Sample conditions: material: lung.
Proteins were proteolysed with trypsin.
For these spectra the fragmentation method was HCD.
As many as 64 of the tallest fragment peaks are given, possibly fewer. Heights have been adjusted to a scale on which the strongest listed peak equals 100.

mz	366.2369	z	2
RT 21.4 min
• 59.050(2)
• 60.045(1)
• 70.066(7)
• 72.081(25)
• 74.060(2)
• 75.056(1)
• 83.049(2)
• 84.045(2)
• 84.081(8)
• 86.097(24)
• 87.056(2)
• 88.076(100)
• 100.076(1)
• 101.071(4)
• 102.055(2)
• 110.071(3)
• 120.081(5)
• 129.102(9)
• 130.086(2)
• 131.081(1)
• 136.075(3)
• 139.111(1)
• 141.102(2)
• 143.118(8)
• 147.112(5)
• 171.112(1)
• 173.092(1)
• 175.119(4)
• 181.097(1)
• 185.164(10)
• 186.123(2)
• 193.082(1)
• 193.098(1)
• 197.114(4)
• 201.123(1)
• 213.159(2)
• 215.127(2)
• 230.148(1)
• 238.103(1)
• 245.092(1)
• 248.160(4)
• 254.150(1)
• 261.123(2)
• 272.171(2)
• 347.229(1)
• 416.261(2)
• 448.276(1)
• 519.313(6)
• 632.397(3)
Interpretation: VLATVTK (95%)
PTMs: none
Molecular formula: C33H62N8O10
Error: +0.5 ppm
Bonds covered: 6 of 6
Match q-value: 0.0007
Neutral mass: 730.459 Da
Order not fixed by the main ion series: none
Labelled peaks:
72.081 immonium V
74.060 immonium T
84.081 immonium K-NH3
86.097 immonium L/I
129.102 y1-H2O
130.086 y1-NH3
147.112 y1
185.164 a2
213.159 b2
230.148 y2-H2O
248.160 y2
347.229 y3
448.276 y4
519.313 y5
632.397 y6